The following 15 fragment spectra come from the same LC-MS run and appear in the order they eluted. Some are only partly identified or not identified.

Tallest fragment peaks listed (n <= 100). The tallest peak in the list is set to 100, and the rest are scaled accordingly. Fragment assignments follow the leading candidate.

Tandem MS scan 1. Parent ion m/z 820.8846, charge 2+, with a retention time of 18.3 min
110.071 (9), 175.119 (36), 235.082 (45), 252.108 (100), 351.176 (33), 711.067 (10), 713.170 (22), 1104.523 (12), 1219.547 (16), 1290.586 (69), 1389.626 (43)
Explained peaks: 175.119: y1 | 1104.523: y10 | 1219.547: y11 | 1290.586: y12 | 252.108: b2 | 351.176: b3 | 235.082: b2-NH3 | 110.071: immonium H
Peptide call: NHVADQ(+0.98)AQQSATVDR
Assignment confidence: 35%
Competing matches: NHVADQAQ(+0.98)QSATVDR, 25%; NHVADQAQQ(+0.98)SATVDR, 25%
These differ only in where the modification sits.

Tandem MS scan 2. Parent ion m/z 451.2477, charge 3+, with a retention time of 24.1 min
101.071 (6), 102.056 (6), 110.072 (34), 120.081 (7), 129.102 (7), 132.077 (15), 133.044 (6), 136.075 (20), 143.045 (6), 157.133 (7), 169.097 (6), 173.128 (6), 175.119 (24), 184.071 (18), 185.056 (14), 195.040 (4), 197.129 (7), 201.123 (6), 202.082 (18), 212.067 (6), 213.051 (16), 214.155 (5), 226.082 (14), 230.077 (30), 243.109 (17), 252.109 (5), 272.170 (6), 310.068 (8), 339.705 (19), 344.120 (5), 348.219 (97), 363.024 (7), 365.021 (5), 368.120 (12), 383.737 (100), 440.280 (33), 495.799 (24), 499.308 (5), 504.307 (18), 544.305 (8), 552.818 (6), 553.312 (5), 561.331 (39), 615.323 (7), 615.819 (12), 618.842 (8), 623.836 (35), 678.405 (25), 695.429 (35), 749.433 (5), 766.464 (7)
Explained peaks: 175.119: y1 | 272.170: y2 | 499.308: y4 | 695.429: y6 | 348.219: y6++ | 766.464: y7 | 383.737: y7++ | 440.280: y8++ | 504.307: y9++ | 561.331: y10++ | 618.842: y11++ | 230.077: b2 | 344.120: b3 | 678.405: y6-NH3 | 339.705: y6-NH3++ | 749.433: y7-NH3 | 495.799: y9-NH3++ | 552.818: y10-NH3++ | 212.067: b2-H2O | 213.051: b2-NH3 | 202.082: a2 | 169.097: int. AP | 197.129: int. PV | 243.109: int. NQ | 101.071: immonium Q
Peptide call: NDNQLAPVARPR as its M+1 isotope
Assignment confidence: 99%
Calculated monoisotopic mass: 1349.7164 Da; Bonds covered: 9 of 11; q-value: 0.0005; Order taken from the database: P7-V8, A9-R10

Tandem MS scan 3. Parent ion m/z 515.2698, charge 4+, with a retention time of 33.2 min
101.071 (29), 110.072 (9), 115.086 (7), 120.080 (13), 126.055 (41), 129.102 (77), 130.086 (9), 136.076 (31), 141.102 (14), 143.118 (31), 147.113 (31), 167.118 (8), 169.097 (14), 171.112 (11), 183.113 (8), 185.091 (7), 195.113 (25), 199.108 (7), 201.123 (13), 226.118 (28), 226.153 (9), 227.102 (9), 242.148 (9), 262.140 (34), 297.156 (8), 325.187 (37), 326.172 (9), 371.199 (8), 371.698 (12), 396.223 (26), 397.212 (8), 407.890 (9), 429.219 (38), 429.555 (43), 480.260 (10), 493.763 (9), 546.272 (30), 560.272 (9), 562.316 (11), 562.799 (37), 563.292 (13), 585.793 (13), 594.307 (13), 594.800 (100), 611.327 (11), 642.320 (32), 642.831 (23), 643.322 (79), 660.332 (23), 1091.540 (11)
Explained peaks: 147.113: y1 | 262.140: y2 | 1091.540: y9 | 546.272: y9++ | 594.800: y10++ | 643.322: y11++ | 429.219: y11+++ | 169.097: b2 | 297.156: b3 | 396.223: b4 | 660.332: b6 | 129.102: y1-H2O | 130.086: y1-NH3 | 562.799: y10-CH4SO++ | 585.793: y10-H2O++ | 611.327: y11-CH4SO++ | 642.320: b6-H2O | 141.102: a2 | 167.118: int. PP-CO | 195.113: int. PP | 226.118: int. PQ | 226.153: int. PK | 325.187: int. PQV | 101.071: immonium Q | 136.076: immonium Y | 429.555: y11+++ isotope
Peptide call: APQVYTIPPPKEQ(+0.98)M(+15.99)AKDK
Assignment confidence: 90%
Calculated monoisotopic mass: 2057.0503 Da; Bonds covered: 9 of 17; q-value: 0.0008; Order taken from the database: A1-P2, Y5-T6, P10-K16

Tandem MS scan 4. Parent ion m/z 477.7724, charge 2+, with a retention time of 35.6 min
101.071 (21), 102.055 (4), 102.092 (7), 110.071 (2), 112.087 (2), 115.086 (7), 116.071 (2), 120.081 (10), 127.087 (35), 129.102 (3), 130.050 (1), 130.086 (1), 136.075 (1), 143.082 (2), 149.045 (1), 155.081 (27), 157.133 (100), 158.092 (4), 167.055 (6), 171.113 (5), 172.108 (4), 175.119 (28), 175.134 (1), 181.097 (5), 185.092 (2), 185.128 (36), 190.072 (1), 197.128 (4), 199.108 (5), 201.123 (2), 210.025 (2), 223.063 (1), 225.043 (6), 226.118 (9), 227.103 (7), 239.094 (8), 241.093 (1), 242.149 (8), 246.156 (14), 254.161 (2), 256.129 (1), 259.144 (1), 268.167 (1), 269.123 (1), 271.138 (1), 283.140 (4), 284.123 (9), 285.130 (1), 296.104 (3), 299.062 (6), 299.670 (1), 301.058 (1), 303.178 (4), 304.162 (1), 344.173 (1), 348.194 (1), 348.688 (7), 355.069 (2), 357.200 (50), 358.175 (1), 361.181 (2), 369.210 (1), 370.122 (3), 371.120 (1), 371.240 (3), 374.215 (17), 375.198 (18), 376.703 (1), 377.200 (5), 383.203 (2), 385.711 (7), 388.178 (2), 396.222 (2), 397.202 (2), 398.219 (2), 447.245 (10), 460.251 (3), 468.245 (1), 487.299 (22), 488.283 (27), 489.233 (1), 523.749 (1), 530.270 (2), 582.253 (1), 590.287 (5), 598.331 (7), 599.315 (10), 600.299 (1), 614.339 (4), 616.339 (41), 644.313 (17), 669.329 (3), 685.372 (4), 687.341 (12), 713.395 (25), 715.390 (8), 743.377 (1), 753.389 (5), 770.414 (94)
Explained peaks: 175.119: y1 | 304.162: y2 | 375.198: y3 | 488.283: y4 | 616.339: y5 | 713.395: y6 | 357.200: y6++ | 770.414: y7 | 385.711: y7++ | 185.128: b2 | 242.149: b3 | 158.092: y1-NH3 | 358.175: y3-NH3 | 599.315: y5-NH3 | 348.688: y6-NH3++ | 753.389: y7-NH3 | 377.200: y7-NH3++ | 157.133: a2 | 127.087: int. GP-CO | 155.081: int. GP | 171.113: int. LG | 226.118: int. PQ | 268.167: int. LGP | 283.140: int. GPQ | 396.222: int. LGPQ | 101.071: immonium Q | 112.087: immonium R-NH3
Peptide call: ALGPQLAQ(+0.98)R
Assignment confidence: 55%
Competing matches: ALGPQ(+0.98)LAQR, 40%
These differ only in where the modification sits.

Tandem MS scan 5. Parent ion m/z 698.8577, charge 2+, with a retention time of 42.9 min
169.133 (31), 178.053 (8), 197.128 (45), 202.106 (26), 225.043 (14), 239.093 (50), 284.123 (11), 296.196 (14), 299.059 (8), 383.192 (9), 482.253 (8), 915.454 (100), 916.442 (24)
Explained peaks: 915.454: y9 | 284.123: b3 | 383.192: b4 | 482.253: b5 | 296.196: int. PVV
Peptide call: GQ(+0.98)PVVPEGSAGIER
Assignment confidence: 60%

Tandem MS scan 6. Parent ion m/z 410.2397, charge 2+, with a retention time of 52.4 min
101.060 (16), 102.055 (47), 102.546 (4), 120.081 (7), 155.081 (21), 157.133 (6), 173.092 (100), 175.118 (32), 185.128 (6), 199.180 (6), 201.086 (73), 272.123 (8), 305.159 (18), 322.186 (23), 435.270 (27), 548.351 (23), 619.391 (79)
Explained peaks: 175.118: y1 | 322.186: y2 | 435.270: y3 | 548.351: y4 | 619.391: y5 | 201.086: b2 | 272.123: b3 | 305.159: y2-NH3 | 173.092: a2 | 157.133: int. AL-CO | 185.128: int. AL | 102.055: immonium E | 120.081: immonium F
Peptide call: AEALLFR
Assignment confidence: 99%
Calculated monoisotopic mass: 818.4650 Da; Bonds covered: 5 of 6; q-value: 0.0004; Cleavage: one end was not made by the enzyme; Order taken from the database: A1-E2

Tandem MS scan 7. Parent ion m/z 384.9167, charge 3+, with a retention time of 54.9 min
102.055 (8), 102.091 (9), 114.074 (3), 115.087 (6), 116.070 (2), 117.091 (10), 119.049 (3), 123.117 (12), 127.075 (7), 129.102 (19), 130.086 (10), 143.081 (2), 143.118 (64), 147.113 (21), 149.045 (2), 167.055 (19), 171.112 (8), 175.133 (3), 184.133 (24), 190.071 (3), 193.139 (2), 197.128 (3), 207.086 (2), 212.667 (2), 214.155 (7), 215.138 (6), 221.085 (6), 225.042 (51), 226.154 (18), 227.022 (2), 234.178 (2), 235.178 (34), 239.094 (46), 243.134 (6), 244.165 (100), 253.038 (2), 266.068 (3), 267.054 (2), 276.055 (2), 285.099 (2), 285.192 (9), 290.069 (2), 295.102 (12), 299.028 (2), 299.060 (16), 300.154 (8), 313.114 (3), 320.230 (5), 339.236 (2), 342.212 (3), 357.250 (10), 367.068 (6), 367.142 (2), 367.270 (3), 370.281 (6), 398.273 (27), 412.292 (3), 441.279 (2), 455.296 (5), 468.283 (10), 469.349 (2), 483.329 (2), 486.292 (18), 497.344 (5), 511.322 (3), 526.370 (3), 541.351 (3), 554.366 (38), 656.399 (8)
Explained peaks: 147.113: y1 | 244.165: y2 | 357.250: y3 | 486.292: y4 | 656.399: y6 | 541.351: y10++ | 143.081: b2 | 285.192: b3 | 398.273: b4 | 497.344: b5 | 554.366: b6 | 455.296: b9++ | 129.102: y1-H2O | 130.086: y1-NH3 | 226.154: y2-H2O | 114.074: y2-NH3++ | 339.236: y3-H2O | 468.283: y4-H2O | 115.087: a2 | 370.281: a4 | 469.349: a5 | 526.370: a6 | 300.154: int. GIE | 412.292: int. K(+14.02)LVG | 102.055: immonium E
Peptide call: AAK(+14.02)LVGIELPK
Assignment confidence: 90%
Calculated monoisotopic mass: 1151.7278 Da; Bonds covered: 10 of 10; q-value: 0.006; Order taken from the database: none

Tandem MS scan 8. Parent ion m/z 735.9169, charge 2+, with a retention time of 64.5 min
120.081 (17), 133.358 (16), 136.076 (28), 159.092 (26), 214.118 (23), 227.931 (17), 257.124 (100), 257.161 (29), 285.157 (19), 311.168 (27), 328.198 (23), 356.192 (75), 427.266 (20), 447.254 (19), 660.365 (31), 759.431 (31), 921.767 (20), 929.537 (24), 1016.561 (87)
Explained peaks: 447.254: y5 | 660.365: y8 | 759.431: y9 | 929.537: y11 | 1016.561: y12 | 214.118: b3 | 285.157: b4 | 356.192: b5 | 328.198: y4-H2O | 257.161: a4 | 257.124: int. GGAA
Peptide call: VGGAAVSGIVGGVTGAAK
Assignment confidence: 90%
Calculated monoisotopic mass: 1469.8202 Da; Bonds covered: 8 of 17; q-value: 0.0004; Cleavage: one end was not made by the enzyme; Order taken from the database: V1-G3, G8-I9, G11-V13, T14-K18

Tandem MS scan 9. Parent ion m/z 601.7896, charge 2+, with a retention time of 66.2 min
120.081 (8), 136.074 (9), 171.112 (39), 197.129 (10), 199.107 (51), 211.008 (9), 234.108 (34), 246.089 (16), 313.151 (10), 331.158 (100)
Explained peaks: 234.108: y3 | 331.158: y4 | 246.089: b3 | 313.151: y4-H2O | 171.112: int. GL | 197.129: int. PV | 199.107: int. PT
Peptide call: MGGLTTDPVPTGG
Assignment confidence: 85%
Calculated monoisotopic mass: 1201.5649 Da; Bonds covered: 3 of 12; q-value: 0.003; Cleavage: one end was not made by the enzyme; Order taken from the database: M1-G3, L4-V9, T11-G13

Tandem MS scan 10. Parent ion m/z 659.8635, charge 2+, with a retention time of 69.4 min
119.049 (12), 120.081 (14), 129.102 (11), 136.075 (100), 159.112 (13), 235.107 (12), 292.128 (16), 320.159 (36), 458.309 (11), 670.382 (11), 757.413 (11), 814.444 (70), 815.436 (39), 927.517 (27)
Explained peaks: 458.309: y4 | 670.382: y6 | 757.413: y7 | 814.444: y8 | 927.517: y9 | 320.159: b3 | 129.102: a2 | 235.107: int. YA | 292.128: int. GYA | 136.075: immonium Y
Peptide call: VGYALGSPDVLAR as its M+1 isotope
Assignment confidence: 99%
Calculated monoisotopic mass: 1316.7089 Da; Bonds covered: 6 of 12; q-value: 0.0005; Order taken from the database: V1-Y3, P8-D9, V10-R13

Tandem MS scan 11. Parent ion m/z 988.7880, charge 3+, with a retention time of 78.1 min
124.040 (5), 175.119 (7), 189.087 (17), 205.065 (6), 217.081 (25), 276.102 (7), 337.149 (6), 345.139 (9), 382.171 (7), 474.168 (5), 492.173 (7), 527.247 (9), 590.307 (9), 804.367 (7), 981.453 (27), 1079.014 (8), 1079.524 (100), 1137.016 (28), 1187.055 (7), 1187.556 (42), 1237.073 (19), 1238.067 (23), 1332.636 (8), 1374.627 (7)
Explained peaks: 175.119: y1 | 590.307: y5 | 1332.636: y12 | 981.453: y17++ | 1079.524: y19++ | 1137.016: y20++ | 1187.556: y21++ | 1237.073: y22++ | 1374.627: y25++ | 217.081: b2 | 345.139: b4 | 492.173: b5 | 474.168: b5-H2O | 527.247: b6-CH4SO | 189.087: a2 | 205.065: int. GM(+15.99) | 276.102: int. AGM(+15.99)
Peptide call: SEAGM(+15.99)VTDPVTC(+57.02)RPDN(+0.98)TLAQVDALC(+57.02)AR
Assignment confidence: 50%
Competing matches: SEAGM(+15.99)VTDPVTC(+57.02)RPDNTLAQ(+0.98)VDALC(+57.02)AR, 35%
These differ only in where the modification sits.

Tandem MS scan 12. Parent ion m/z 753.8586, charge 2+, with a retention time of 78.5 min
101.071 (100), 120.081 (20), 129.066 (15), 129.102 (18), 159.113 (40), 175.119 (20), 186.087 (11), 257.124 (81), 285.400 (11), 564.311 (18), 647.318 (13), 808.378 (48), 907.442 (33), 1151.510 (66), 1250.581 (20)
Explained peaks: 175.119: y1 | 564.311: y4 | 808.378: y6 | 907.442: y7 | 1151.510: y9 | 1250.581: y10 | 129.066: b2 | 257.124: b3 | 101.071: a2 | 186.087: int. GQ | 120.081: immonium F
Peptide call: AGQVDEVEDQ(+0.98)LFR
Assignment confidence: 95%
Calculated monoisotopic mass: 1505.6998 Da; Bonds covered: 7 of 12; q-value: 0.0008; Order taken from the database: A1-G2, D5-E6, E8-D9, Q10-F12

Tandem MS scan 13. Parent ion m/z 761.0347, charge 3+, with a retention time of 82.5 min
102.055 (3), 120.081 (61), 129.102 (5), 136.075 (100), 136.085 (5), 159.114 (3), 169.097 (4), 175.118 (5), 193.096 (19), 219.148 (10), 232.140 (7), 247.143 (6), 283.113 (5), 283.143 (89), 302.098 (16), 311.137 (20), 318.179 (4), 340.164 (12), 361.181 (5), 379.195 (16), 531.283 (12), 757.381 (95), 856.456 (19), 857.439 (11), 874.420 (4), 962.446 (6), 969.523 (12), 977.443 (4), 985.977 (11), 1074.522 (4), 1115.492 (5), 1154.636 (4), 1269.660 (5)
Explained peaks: 175.118: y1 | 232.140: y2 | 361.181: y3 | 531.283: y5 | 757.381: y7 | 379.195: y7++ | 856.456: y8 | 969.523: y9 | 1154.636: y10 | 1269.660: y11 | 985.977: y18++ | 311.137: b2 | 283.143: a2 | 302.098: int. ADD | 102.055: immonium E | 120.081: immonium F | 136.075: immonium Y
Peptide call: YFADDALSEDK(+57.02)LVPEGIEGR
Assignment confidence: 70%

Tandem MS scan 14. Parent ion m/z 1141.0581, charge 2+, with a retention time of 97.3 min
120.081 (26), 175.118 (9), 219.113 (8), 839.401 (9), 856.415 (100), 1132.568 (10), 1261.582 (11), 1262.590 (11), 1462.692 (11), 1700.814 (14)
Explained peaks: 175.118: y1 | 856.415: y8 | 1132.568: y10 | 1261.582: y11 | 219.113: b2 | 839.401: y8-NH3 | 120.081: immonium F | 1262.590: y11 isotope
Peptide call: FASAFGPAASLEYLPPGVDTDR
Assignment confidence: 60%

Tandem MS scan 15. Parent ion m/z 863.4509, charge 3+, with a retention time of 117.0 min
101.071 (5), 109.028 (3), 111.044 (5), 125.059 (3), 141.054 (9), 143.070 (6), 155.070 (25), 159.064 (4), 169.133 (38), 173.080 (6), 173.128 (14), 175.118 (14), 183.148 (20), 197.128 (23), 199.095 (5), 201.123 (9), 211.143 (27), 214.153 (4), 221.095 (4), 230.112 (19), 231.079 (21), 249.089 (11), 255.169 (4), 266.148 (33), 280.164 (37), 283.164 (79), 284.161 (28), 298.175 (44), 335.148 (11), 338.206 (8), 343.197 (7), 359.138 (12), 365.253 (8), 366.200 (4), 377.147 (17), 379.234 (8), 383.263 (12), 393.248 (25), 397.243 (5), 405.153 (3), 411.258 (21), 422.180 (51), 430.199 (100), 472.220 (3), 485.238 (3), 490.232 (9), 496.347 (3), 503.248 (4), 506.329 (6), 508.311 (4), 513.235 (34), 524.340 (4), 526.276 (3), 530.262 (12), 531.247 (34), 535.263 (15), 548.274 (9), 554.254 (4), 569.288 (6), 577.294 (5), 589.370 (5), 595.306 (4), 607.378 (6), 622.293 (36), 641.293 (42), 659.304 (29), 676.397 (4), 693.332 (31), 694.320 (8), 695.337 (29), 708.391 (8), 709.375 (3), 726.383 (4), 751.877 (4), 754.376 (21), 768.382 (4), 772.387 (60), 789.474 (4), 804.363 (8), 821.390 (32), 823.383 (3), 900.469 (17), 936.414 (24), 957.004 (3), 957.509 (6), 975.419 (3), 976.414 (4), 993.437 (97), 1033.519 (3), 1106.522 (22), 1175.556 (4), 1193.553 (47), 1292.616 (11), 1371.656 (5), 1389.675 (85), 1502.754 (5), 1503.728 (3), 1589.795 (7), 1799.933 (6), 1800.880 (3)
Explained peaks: 175.118: y1 | 335.148: y2 | 422.180: y3 | 535.263: y4 | 622.293: y5 | 693.332: y6 | 821.390: y7 | 936.414: y8 | 993.437: y9 | 1106.522: y10 | 405.153: y3-NH3 | 804.363: y7-NH3 | 975.419: y9-H2O | 976.414: y9-NH3 | 280.164: int. SPL-H2O | 298.175: int. SPL | 397.243: int. SLPV | 411.258: int. PLSL | 508.311: int. PLSLP | 607.378: int. PLSLPV | 101.071: immonium Q
Peptide call: GVLMTQ(+0.98)SPLSLPVRLGDQASISC(+57.02)R as its M+2 isotope
Assignment confidence: 85%
Competing matches: GVLMTQSPLSLPVRLGDQASISC(+57.02)R as its M+3 isotope, 5%
The extra dalton could be deamidation or an isotope peak.
Calculated monoisotopic mass: 2585.3305 Da; Bonds covered: 10 of 23; Order taken from the database: G1-R14

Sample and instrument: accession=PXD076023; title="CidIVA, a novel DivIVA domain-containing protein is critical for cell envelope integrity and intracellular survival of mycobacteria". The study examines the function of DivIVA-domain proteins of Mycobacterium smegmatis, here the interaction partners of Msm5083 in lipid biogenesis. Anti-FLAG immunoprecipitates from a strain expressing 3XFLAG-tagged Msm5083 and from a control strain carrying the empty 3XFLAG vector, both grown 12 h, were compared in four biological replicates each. Recorded for this sample: organism: Mycobacterium smegmatis; material: cell lysate immunoprecipitate; treatment: anti-FLAG pull-down; time: 12 h growth. Proteolytic enzyme: trypsin. Tandem mass spectra were obtained on orbitrap by means of HCD fragmentation.